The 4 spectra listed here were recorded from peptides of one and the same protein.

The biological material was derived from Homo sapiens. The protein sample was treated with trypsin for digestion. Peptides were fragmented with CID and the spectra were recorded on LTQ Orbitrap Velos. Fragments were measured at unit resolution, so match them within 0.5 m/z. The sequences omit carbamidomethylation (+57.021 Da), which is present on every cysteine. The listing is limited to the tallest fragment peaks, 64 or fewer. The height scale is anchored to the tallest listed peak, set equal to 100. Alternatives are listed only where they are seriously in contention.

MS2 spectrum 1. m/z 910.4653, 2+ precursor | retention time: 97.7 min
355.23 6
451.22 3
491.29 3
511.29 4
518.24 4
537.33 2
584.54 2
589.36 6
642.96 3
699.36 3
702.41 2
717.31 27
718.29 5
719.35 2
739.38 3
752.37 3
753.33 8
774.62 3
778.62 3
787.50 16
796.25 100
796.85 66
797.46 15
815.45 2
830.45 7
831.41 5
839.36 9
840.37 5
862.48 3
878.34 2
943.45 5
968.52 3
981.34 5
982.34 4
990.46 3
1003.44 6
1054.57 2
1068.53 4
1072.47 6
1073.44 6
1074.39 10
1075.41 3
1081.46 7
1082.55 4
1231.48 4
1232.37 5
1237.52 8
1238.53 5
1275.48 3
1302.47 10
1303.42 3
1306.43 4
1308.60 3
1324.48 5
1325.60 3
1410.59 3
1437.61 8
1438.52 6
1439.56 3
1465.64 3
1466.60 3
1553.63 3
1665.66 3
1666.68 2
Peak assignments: 355.23 = y(3); 518.24 = y(4); 589.36 = y(5); 752.37 = y(6); 839.36 = y(7); 968.52 = y(8); 1081.46 = y(9); 1324.48 = y(11); 796.25 = y(13)^2; 739.38 = b(6); 981.34 = b(8); 1068.53 = b(9); 1231.48 = b(10); 1302.47 = b(11); 1465.64 = b(12); 1665.66 = b(14); 1306.43 = y(11)-H2O; 787.50 = y(13)-H2O^2; 1437.61 = a(12); 840.37 = y(7)+i; 1082.55 = y(9)+i; 1303.42 = b(11)+i; 1325.60 = y(11)+i; 1466.60 = b(12)+i; 1666.68 = b(14)+i
Match: IDTR[Label:13C(6)15N(4)]NELESYAYSLK[Label:13C(6)15N(2)]
Confidence in the match: 0.99

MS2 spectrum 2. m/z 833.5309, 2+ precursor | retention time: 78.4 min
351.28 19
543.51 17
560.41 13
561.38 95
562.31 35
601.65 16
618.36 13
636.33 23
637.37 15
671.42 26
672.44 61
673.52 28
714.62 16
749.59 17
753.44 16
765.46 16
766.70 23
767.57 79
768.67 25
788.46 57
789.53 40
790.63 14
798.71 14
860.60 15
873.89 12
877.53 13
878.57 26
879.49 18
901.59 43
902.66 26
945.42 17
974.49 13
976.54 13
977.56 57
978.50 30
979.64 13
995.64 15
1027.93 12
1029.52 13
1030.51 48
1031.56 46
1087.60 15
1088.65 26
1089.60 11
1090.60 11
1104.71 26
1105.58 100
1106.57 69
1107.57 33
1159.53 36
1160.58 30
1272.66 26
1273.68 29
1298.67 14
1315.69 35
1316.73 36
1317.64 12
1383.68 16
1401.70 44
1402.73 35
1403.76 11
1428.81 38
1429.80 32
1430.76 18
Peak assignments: 351.28 = y(3); 561.38 = y(5); 788.46 = y(7); 901.59 = y(8); 1030.51 = y(9); 1159.53 = y(10); 1272.66 = y(11); 1401.70 = y(12); 767.57 = y(13)^2; 636.33 = b(5); 765.46 = b(6); 878.57 = b(7); 977.56 = b(8); 1105.58 = b(9); 1315.69 = b(11); 1428.81 = b(12); 671.42 = y(6)-H2O; 1383.68 = y(12)-H2O; 618.36 = b(5)-H2O; 1087.60 = b(9)-H2O; 1088.65 = b(9)-NH3; 1298.67 = b(11)-NH3; 562.31 = y(5)+i; 879.49 = b(7)+i; 902.66 = y(8)+i; 978.50 = b(8)+i; 1089.60 = b(9)-NH3+i; 1106.57 = b(9)+i; 1160.58 = y(10)+i; 1316.73 = b(11)+i; 1402.73 = y(12)+i; 1429.80 = b(12)+i
Match: K[Label:2H(4)]K[Label:2H(4)]ELEEIVQPIISK[Label:2H(4)]
Confidence in the match: 0.99

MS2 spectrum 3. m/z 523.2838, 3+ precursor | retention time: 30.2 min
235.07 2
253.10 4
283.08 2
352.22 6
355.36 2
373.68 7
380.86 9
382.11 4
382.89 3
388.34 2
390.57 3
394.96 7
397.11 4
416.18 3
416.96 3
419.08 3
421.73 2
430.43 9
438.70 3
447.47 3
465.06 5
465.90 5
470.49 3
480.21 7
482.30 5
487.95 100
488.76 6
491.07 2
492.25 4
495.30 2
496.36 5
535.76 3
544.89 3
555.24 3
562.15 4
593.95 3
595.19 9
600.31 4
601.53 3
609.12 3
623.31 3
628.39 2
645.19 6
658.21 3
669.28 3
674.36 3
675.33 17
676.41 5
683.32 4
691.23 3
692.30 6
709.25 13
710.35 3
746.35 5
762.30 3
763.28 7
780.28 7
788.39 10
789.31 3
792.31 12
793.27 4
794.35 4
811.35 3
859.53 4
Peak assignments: 352.22 = y(3); 480.21 = y(4); 595.19 = y(5); 709.25 = y(6); 780.28 = y(7); 390.57 = y(7)^2; 562.15 = b(5); 675.33 = b(6); 788.39 = b(7); 859.53 = b(8); 430.43 = b(8)^2; 691.23 = y(6)-H2O; 416.18 = b(4)-NH3; 676.41 = b(6)+i; 710.35 = y(6)+i; 789.31 = b(7)+i
Match: NGR[Label:13C(6)]VEIIANDQGNR[Label:13C(6)]
Confidence in the match: 0.99

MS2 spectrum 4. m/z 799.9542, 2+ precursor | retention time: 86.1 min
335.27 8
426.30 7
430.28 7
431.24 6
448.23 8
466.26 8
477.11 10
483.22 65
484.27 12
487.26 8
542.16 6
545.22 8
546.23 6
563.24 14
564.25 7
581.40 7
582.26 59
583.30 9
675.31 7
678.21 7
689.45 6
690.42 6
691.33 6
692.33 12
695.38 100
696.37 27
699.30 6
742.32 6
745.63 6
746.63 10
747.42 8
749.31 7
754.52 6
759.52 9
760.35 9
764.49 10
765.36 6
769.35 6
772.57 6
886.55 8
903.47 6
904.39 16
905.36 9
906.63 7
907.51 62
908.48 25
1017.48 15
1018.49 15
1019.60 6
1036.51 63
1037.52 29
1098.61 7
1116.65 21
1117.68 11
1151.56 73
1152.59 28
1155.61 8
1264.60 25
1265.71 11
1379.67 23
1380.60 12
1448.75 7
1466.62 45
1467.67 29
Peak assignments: 426.30 = y(4); 483.22 = y(5); 582.26 = y(6); 695.38 = y(7); 907.51 = y(9); 1036.51 = y(10); 1151.56 = y(11); 1264.60 = y(12); 1379.67 = y(13); 1466.62 = y(14); 448.23 = b(4); 563.24 = b(5); 692.33 = b(6); 904.39 = b(8); 1017.48 = b(9); 1116.65 = b(10); 466.26 = y(5)-NH3; 1448.75 = y(14)-H2O; 430.28 = b(4)-H2O; 545.22 = b(5)-H2O; 675.31 = b(6)-NH3; 886.55 = b(8)-H2O; 1098.61 = b(10)-H2O; 1155.61 = b(11)-H2O; 484.27 = y(5)+i; 583.30 = y(6)+i; 696.37 = y(7)+i; 905.36 = b(8)+i; 908.48 = y(9)+i; 1037.52 = y(10)+i; 1117.68 = b(10)+i; 1152.59 = y(11)+i; 1265.71 = y(12)+i; 1380.60 = y(13)+i; 1467.67 = y(14)+i
Match: K[Label:2H(4)]SDIDEIVLVGGSTR[Label:13C(6)]
Confidence in the match: 0.99

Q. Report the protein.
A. Endoplasmic reticulum chaperone BiP (HSPA5, P11021).

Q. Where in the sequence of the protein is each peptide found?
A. NGRVEIIANDQGNR (47-60), KSDIDEIVLVGGSTR (353-367), IDTRNELESYAYSLK (559-573), KKELEEIVQPIISK (620-633).

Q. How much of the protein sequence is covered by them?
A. Residue count: 58 covered of 654 total (9%).